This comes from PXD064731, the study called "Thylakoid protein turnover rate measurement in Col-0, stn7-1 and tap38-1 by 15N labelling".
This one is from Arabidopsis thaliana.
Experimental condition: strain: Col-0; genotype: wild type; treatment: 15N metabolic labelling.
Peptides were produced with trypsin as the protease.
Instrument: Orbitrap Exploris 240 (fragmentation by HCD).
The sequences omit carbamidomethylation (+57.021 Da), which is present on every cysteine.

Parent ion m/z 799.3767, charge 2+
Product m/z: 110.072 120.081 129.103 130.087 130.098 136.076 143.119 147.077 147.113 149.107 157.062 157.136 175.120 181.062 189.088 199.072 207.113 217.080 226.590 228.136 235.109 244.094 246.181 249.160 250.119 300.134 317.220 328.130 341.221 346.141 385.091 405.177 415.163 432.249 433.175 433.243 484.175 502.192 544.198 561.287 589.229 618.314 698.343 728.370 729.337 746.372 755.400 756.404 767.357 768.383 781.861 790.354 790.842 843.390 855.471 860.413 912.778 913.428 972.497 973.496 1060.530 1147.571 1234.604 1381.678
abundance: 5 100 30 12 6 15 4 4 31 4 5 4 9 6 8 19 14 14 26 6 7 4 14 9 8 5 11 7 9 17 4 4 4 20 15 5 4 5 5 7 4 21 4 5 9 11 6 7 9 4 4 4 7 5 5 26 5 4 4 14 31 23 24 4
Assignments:
ion	m/z
y1 +K	147.11
y2 +V	246.18
y3 +A	317.22
y4 +N(deam)	432.25
y5 +E	561.29
y6 +G	618.31
y7 +Q	746.37
y8 +N	860.41
y9 +L	973.50
y10 +S	1060.53
y11 +S	1147.57
y12 +S	1234.60
y13 +F	1381.68
b2 +ES	217.08
y1-18	129.10
y1-17	130.09
y7-18	728.37
y7-17	729.34
y8-17	843.39
b2-18	199.07
b3-18	346.14
b4-18	433.18
a2	189.09
precursor-18(2+)	790.35
precursor-17(2+)	790.84
int. SF-28	207.11
int. LN	228.14
int. SF	235.11
int. NQG	300.13
imm(F)	120.08
Peptide: ESFSSSLNQGEN(deam)AVK
P(correct): 0.99
Runners-up: n/a
Elemental formula: C66H104N18O28 | Monoisotopic mass: 1596.7267 Da | Precursor error: +7.6 ppm | Intensity explained: 71% | Bond coverage: 13 of 14 | Measured neutral mass: 1596.739 Da | Stretches of unproven order: E1-S2